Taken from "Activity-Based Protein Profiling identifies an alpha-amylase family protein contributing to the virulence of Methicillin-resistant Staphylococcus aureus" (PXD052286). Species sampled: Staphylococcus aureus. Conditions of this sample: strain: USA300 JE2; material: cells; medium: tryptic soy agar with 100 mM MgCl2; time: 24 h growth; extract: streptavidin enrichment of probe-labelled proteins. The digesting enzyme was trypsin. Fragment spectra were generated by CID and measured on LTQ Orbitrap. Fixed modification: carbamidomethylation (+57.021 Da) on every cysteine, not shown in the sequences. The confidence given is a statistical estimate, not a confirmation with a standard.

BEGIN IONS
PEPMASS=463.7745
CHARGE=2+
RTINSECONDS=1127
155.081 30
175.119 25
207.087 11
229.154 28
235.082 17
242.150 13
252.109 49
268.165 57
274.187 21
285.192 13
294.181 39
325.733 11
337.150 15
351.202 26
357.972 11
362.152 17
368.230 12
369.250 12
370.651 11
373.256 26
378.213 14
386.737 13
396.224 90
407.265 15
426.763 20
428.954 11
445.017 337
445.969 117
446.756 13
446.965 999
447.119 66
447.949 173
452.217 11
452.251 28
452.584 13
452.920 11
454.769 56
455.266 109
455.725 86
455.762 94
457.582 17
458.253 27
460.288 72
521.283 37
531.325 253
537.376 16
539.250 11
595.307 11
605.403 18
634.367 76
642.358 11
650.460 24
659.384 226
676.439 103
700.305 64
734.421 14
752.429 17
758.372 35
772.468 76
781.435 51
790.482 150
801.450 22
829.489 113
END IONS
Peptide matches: {"PGLQASVVR": "99%"}
Mods: none | Formula: C40H71N13O12 | Calculated monoisotopic mass: 925.5345 Da | Mass error: -0.1 ppm | Matched intensity: 30% | Cleavages seen: 8 of 8 | Protein match: Phosphoribosylformylglycinamidine synthase subunit PurL (purL, P65900) | Position in protein: 437-445 | Neutral mass: 925.534 Da | Stretches of unproven order: none
Peak annotations:
531.325 → y(5)
659.384 → y(6)
829.489 → y(8)
455.266 → parent-NH3(2+)
396.224 → b(4)
772.468 → y(7)
460.288 → y(4)
268.165 → b(3)
454.769 → parent-H2O(2+)
155.081 → b(2)
373.256 → y(3)
175.119 → y(1)
274.187 → y(2)
752.429 → b(8)
378.213 → b(4)-H2O
734.421 → b(8)-H2O
386.737 → y(7)(2+)
368.230 → a(4)
642.358 → y(6)-NH3